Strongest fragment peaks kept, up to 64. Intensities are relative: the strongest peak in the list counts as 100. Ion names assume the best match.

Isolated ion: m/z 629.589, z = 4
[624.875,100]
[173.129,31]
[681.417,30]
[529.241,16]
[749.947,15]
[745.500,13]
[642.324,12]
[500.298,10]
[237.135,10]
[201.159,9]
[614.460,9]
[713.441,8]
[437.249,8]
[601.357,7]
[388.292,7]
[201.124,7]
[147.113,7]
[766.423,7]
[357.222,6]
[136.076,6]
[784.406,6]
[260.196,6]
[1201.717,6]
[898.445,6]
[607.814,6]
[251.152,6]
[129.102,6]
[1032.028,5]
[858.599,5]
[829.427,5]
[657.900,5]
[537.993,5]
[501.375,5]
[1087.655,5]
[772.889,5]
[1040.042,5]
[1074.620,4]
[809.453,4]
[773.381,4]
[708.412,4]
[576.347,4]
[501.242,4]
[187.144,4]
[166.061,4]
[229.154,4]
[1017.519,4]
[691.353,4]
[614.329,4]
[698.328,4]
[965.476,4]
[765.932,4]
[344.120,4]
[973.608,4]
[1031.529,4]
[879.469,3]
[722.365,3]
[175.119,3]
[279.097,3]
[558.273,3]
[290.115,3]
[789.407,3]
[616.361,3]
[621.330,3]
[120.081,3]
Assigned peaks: y1 +K = 147.113, y2 +L = 260.196, y3 +K = 388.292, y4 +I = 501.375, y5 +L = 614.460, y6 +M = 745.500, y7 +I = 858.599, y8 +D = 973.608, y9 +N = 1087.655, y10 +N = 1201.717, y10(2+) = 601.357, y11(2+) +L = 657.900, y12(2+) +T = 708.412, y13(2+) +N(deam) = 765.932, y14(2+) +S = 809.453, y18(2+) = 1040.042, b2 +SI = 201.124, b4 +VH = 437.249, b6 +PS = 621.330, b7 +Y = 784.406, b8 +N = 898.445, y1-H2O = 129.102, y18-NH3(2+) = 1031.529, a2 = 173.129, int. NND = 344.120, Imm-Y = 136.076, y18-NH3(2+) M+1 = 1032.028
Assignment: SIVHPSYNSN(deam)TLNNDIMLIKLK (fairly confident, 85%)
Chemical formula: C111H183N29O35S
Theoretical neutral mass: 2514.3152 Da
Intensity explained: 36%
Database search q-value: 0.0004
From protein: Serine protease 1 (PRSS1, P00760)
Protein positions: 93-114
Organism: Bos taurus
Observed mass: 2514.327 Da

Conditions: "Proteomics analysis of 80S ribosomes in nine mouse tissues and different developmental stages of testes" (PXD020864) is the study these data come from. The sample originates from Mus musculus. The sample: material: kidney; time: adult; extract: 80S ribosome (monosome) proteins. The digesting enzyme was trypsin. Measured on Orbitrap Fusion Lumos (HCD).